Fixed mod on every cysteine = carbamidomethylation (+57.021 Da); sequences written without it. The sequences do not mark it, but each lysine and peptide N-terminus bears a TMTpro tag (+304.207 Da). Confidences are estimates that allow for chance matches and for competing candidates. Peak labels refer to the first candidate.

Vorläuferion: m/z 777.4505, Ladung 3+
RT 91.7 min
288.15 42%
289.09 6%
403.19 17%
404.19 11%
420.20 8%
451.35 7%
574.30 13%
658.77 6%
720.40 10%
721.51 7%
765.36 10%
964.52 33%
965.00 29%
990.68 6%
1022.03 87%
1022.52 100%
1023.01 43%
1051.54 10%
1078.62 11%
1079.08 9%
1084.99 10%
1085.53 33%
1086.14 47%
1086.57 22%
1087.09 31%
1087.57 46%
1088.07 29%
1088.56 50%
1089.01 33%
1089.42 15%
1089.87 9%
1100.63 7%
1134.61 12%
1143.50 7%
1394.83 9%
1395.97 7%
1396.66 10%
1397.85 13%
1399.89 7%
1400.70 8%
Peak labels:
y2	288.15
y3	403.19
b3	574.30
y10^2+	720.40
b13^2+	965.00
b14^2+	1022.52
b15^2+	1078.62
Leading candidate: VGLFGLSFKPGTDDLR
Match confidence: 0.90
Modifications: only the fixed ones
Chemical formula: C95[13C]14H174N22[15N]4O29
Monoisotopic mass: 2329.3291 Da
Matched intensity: 26%
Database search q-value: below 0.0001
Species: Streptomyces formicae
Observed mass: 2329.330 Da
Order not fixed by the main ion series: V1-L3, F4-L6, S7-D13

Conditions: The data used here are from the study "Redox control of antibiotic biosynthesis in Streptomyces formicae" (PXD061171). The sample was obtained from Streptomyces formicae. Recorded for this sample: material: whole-cell biomass; medium: SFM agar; time: 5 days growth. Digestion of the proteins employed trypsin. Measured on Orbitrap Eclipse (CID). Fragment masses are of low resolution, good to about 0.5 m/z.